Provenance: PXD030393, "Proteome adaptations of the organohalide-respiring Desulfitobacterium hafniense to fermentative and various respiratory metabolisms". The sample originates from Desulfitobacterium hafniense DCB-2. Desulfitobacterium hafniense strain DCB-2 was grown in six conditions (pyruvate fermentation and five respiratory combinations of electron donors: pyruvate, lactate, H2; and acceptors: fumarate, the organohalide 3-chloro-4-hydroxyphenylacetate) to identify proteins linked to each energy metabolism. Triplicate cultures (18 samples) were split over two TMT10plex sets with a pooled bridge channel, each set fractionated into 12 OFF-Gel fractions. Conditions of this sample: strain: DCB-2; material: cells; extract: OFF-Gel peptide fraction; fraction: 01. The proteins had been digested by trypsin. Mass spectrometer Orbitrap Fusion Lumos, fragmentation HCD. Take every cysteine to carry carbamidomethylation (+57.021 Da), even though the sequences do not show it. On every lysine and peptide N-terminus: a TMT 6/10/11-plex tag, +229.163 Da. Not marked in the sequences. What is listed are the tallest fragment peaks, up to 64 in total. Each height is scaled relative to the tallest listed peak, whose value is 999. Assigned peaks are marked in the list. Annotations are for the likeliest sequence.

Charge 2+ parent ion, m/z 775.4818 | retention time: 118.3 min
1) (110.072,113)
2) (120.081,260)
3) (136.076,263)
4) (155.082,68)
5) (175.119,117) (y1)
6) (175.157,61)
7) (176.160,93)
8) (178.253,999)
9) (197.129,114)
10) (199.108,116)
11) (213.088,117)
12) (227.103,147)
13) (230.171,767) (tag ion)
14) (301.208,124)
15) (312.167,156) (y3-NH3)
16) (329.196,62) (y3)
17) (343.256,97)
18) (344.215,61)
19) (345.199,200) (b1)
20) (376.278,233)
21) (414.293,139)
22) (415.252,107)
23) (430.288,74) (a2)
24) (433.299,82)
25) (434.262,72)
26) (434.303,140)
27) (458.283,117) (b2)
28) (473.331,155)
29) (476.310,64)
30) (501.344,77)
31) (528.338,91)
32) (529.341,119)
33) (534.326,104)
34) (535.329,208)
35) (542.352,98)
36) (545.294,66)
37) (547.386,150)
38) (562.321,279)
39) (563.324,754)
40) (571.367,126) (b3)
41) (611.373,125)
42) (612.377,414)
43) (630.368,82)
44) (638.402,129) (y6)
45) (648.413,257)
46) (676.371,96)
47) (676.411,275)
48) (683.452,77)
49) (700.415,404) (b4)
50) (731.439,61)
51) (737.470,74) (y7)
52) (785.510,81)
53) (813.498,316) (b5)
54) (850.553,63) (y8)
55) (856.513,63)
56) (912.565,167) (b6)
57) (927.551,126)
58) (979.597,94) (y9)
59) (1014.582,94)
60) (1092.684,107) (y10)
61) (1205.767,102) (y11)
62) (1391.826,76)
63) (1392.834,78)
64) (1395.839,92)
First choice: DILEIVPVLPGR (0.99)
Molecular formula: C69[13C]4H125N16[15N]O19
Calculated monoisotopic mass: 1548.9442 Da
Bonds covered: 8 of 11
Source protein: Nuclease SbcCD subunit D (sbcD, B8FW37)
Location: 343-354
Species: Desulfitobacterium hafniense